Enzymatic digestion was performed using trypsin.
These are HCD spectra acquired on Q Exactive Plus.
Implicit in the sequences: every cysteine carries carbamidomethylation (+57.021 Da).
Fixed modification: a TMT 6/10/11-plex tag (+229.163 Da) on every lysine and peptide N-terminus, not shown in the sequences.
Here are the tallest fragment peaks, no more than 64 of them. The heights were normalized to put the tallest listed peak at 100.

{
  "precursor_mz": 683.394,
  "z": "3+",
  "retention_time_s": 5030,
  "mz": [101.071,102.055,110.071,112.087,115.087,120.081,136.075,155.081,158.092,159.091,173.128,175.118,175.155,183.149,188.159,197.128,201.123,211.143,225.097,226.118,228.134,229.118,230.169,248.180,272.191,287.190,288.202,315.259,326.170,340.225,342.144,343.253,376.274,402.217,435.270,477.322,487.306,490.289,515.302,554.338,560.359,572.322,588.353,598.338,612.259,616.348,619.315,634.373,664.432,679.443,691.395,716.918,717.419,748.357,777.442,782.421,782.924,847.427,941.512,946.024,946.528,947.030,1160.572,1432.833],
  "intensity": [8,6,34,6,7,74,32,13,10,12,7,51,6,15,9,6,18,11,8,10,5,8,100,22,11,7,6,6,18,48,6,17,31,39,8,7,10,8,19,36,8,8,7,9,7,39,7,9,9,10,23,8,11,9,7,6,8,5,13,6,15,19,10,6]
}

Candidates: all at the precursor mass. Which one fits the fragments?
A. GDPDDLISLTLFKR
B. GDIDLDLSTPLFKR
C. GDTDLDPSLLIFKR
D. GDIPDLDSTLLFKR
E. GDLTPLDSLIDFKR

Answer: E, GDLTPLDSLIDFKR.

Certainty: almost certain
Fragment annotation: 175.118 -> y_1+, 679.443 -> y_3+, 340.225 -> y_3++, 554.338 -> y_7++, 1432.833 -> y_10+, 716.918 -> y_10++, 287.190 -> b_1+, 402.217 -> b_2+, 515.302 -> b_3+, 616.348 -> b_4+, 941.512 -> b_7+, 158.092 -> y_1-NH3+, 777.442 -> y_4-NH3+, 598.338 -> b_4-H2O+, 487.306 -> a_3+, 588.353 -> a_4+, 326.170 -> internal PLD, 112.087 -> immonium R-NH3, 120.081 -> immonium F, 230.169 -> whole tag, 717.419 -> y_10++ M+1